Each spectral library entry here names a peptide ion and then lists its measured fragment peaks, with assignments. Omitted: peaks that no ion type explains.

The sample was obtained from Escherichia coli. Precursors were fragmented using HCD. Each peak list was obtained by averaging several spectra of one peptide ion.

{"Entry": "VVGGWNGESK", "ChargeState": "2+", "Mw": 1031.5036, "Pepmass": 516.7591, "data": [[102.055, 3, "immonium E"], [129.102, 15, "y1-H2O"], [130.086, 5, "y1-NH3"], [147.113, 13, "y1"], [157.097, 3, "int. VG"], [159.077, 1, "int. GE-CO"], [159.092, 8, "immonium W"], [171.149, 100, "a2"], [172.072, 2, "int. NG"], [187.072, 2, "int. GE"], [199.144, 23, "b2"], [214.119, 2, "int. VGG"], [216.134, 2, "y2-H2O"], [234.145, 9, "y2"], [244.108, 1, "int. GW"], [256.166, 2, "b3"], [301.113, 1, "int. NGE"], [345.177, 2, "y3-H2O"], [363.188, 2, "y3"], [420.209, 10, "y4"], [534.252, 10, "y5"], [720.331, 4, "y6"], [777.353, 5, "y7"], [816.364, 3, "y8-H2O"], [817.351, 4, "y8-NH3"], [834.375, 58, "y8"], [933.443, 8, "y9"]]}
Confidence in the match: high

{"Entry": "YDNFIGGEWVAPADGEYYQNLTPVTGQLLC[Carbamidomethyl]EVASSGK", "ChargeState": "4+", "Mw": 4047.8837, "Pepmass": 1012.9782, "data": [[120.081, 10, "immonium F"], [129.103, 25, "y1-H2O"], [130.086, 9, "y1-NH3"], [136.076, 74, "immonium Y"], [147.113, 17, "y1"], [159.092, 43, "immonium W"], [169.134, 44, "int. PV-CO"], [186.087, 13, "int. GQ"], [186.124, 9, "y2-H2O"], [197.129, 30, "int. PV"], [199.108, 9, "int. TP"], [201.123, 8, "int. VT"], [204.135, 26, "y2"], [215.139, 16, "int. LT"], [230.077, 7, "int. DN"], [243.109, 14, "int. QN"], [262.119, 7, "int. NF"], [279.097, 13, "b2"], [284.125, 32, "int. PAD"], [287.134, 22, "int. TGQ"], [290.081, 9, "int. C[Carbamidomethyl]E"], [291.167, 38, "y3"], [292.129, 17, "int. YQ"], [299.174, 11, "int. GQL"], [311.173, 8, "int. NLT-H2O"], [329.181, 10, "int. NLT"], [341.145, 13, "int. PADG"], [377.146, 14, "int. DNF"], [378.198, 64, "y4"], [389.148, 16, "int. C[Carbamidomethyl]EV"], [393.139, 25, "b3"], [406.171, 8, "int. YQN"], [430.174, 10, "int. GGEW"], [449.237, 65, "y5"], [457.240, 6, "int. QNLT"], [470.188, 37, "int. PADGE"], [483.257, 30, "int. PVTGQ"], [512.215, 21, "a4"], [540.209, 26, "b4"], [548.304, 31, "y6"], [596.346, 18, "int. PVTGQL"], [625.301, 12, "a5"], [633.253, 28, "int. PADGEY"], [636.263, 6, "b5-NH3"], [653.290, 21, "b5"], [677.348, 35, "y7"], [773.403, 59, "y15^2+"], [823.922, 11, "y16^2+"], [837.380, 100, "y8"], [879.354, 18, "b8-NH3"], [896.379, 19, "b8"], [950.462, 93, "y9"], [1054.474, 9, "a9"], [1063.546, 35, "y10"], [1082.458, 24, "b9"], [1164.510, 19, "b10-NH3"], [1181.531, 24, "b10"], [1191.589, 12, "y11"], [1234.550, 19, "b11-H2O"], [1235.540, 30, "b11-NH3"], [1248.621, 36, "y12"], [1349.678, 40, "y13"], [1545.798, 76, "y15"]]}
Confidence in the match: high

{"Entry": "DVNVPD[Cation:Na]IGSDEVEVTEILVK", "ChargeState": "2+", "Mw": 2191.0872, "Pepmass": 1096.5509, "data": [[185.165, 8, "int. LV-CO"], [187.108, 34, "a2"], [197.129, 6, "int. VP"], [201.124, 6, "int. VT"], [213.088, 10, "int. TE-H2O"], [213.160, 4, "int. LV"], [215.103, 37, "b2"], [227.176, 6, "int. IL"], [229.156, 40, "y2-NH3"], [231.097, 9, "int. TE"], [246.182, 25, "y2"], [326.171, 7, "int. TEI-H2O"], [329.146, 100, "b3"], [344.184, 8, "int. TEI"], [359.266, 16, "y3"], [400.221, 14, "a4"], [428.215, 40, "b4"], [472.350, 10, "y4"], [662.276, 12, "b6"], [882.947, 14, "y16^2+"], [932.487, 6, "y17^2+"], [1034.443, 11, "b10"], [1039.037, 9, "y19^2+"], [1087.547, 11, "p-H2O^2+"], [1088.043, 16, "p-NH3^2+"], [1391.599, 14, "b13"], [1417.740, 6, "y13"], [1490.663, 8, "b14"], [1530.831, 6, "y14"], [1720.760, 22, "b16"], [1746.879, 6, "y16-H2O"], [1764.894, 52, "y16"], [1833.845, 11, "b17"]]}
Confidence in the match: high

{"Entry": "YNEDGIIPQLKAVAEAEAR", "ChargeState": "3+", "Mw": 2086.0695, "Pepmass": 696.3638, "data": [[175.119, 32, "y1"], [246.156, 44, "y2"], [278.113, 33, "b2"], [286.139, 12, "int. DGI"], [407.156, 16, "b3"], [446.235, 34, "y4"], [575.277, 42, "y5"], [646.315, 100, "y6"], [664.293, 22, "a6"], [675.263, 16, "b6-NH3"], [692.287, 34, "b6"], [745.383, 76, "y7"], [788.344, 16, "b7-NH3"], [805.370, 18, "b7"], [816.420, 97, "y8"]]}
Confidence in the match: high

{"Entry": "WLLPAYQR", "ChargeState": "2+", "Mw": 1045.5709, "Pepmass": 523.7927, "data": [[84.045, 8, "immonium Q-NH3"], [86.096, 100, "immonium L/I"], [101.071, 7, "immonium Q"], [112.087, 3, "immonium R-NH3"], [136.076, 16, "immonium Y"], [141.102, 4, "int. PA-CO"], [158.092, 5, "y1-NH3"], [159.092, 30, "immonium W"], [169.097, 6, "int. PA"], [175.119, 34, "y1"], [272.176, 75, "a2"], [300.171, 45, "b2"], [317.669, 18, "y5^2+"], [413.253, 4, "b3"], [466.241, 3, "y3"], [537.278, 5, "y4"], [617.302, 5, "y5-NH3"], [634.330, 84, "y5"], [747.416, 34, "y6"], [860.498, 9, "y7"]]}
Confidence in the match: high

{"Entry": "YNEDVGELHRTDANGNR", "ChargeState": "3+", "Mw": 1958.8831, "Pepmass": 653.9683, "data": [[136.076, 100, "immonium Y"], [175.119, 18, "y1"], [261.087, 16, "b2-NH3"], [278.114, 25, "b2"], [390.129, 10, "b3-NH3"], [505.157, 11, "b4-NH3"], [520.755, 10, "y9^2+"], [531.264, 30, "y5"], [577.292, 10, "y10^2+"], [670.326, 43, "y12^2+"], [719.861, 28, "y13^2+"], [777.375, 19, "y14^2+"], [841.895, 25, "y15^2+"], [898.912, 12, "y16^2+"]]}
Confidence in the match: high